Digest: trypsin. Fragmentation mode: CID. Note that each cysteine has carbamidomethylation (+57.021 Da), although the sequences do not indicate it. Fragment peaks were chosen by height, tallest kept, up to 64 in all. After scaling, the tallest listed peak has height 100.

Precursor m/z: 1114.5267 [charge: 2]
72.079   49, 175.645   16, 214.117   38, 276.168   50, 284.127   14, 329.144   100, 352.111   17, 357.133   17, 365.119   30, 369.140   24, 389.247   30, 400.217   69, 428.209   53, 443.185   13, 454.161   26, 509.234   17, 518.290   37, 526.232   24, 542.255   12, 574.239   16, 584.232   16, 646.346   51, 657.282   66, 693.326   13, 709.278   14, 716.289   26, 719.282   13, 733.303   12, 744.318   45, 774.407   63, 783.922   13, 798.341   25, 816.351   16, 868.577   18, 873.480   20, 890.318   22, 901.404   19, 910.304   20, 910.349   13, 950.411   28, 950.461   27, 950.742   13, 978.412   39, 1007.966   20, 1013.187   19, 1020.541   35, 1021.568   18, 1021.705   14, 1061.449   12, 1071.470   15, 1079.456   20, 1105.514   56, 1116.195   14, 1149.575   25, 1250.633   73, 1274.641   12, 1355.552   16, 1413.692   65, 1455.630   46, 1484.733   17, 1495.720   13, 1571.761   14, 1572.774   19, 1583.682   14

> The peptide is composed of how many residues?
Length: 20 residues.

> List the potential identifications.
VNDVGGDSAYTEFVQQELTR
Estimated probability: 99%

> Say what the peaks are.
ion	m/z
imm V	72.079
b2	214.117
y2	276.168
b3	329.144
y3	389.247
a4	400.217
b4	428.209
y4	518.290
b6	542.255
y5	646.346
b7	657.282
b8	744.318
y6	774.407
y7	873.480
a10	950.411
y17++	950.461
b10	978.412
y18++	1007.966
y8	1020.541
b11-H2O	1061.449
b11	1079.456
precursor-H2O++	1105.514
y9	1149.575
y10	1250.633
b13	1355.552
y11	1413.692
y12	1484.733
y13	1571.761
y13 13C	1572.774